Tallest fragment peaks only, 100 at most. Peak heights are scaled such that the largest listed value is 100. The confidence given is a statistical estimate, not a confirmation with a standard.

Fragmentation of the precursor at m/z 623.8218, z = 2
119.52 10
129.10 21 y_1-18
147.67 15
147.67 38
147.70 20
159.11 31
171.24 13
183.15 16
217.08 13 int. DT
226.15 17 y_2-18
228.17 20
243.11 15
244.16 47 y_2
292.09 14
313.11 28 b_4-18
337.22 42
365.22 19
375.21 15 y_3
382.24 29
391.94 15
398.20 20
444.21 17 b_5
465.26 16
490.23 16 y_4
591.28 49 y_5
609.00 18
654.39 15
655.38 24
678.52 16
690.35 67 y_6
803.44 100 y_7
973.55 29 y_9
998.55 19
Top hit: GDTGLLVTDMPK
Confidence: high, 99%
Mods: none; Chemical formula: C53H91N13O19S; Error: +1.2 ppm; Observed mass: 1245.629 Da; Order not fixed by the main ion series: G1-T3, G4-L5, P11-K12

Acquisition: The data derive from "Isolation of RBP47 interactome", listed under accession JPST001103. The biological source of the sample is Arabidopsis thaliana. The sample: material: leaf; extract: anti-GFP immunoprecipitate, on-bead tryptic digest. Digestion enzyme: trypsin. Instrument used: LTQ Orbitrap.